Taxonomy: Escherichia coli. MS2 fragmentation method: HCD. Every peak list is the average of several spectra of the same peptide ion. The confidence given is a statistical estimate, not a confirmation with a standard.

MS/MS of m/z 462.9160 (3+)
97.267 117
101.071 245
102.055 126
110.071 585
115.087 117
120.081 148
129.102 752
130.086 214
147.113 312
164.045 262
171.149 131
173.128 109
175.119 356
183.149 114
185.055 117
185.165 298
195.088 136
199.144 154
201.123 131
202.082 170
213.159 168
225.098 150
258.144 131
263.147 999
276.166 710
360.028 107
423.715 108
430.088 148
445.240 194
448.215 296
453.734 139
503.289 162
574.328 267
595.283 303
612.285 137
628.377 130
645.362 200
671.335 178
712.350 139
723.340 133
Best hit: KAEAAEAAAAEARK, probability 0.90
Chemical formula: C57H99N19O21 | Source protein: Tol-Pal system protein TolA (tolA, P19934) | Residues: 196-209 | Residues the ladder does not order: K1-A7, E11-R13
Annotated peaks: E immonium at 102.06; y1-H2O at 129.10; y1-NH3 at 130.09; y1 at 147.11; y4 at 503.29; y5 at 574.33; b13-NH3 2+ at 612.29; y6 at 645.36; b7 at 671.34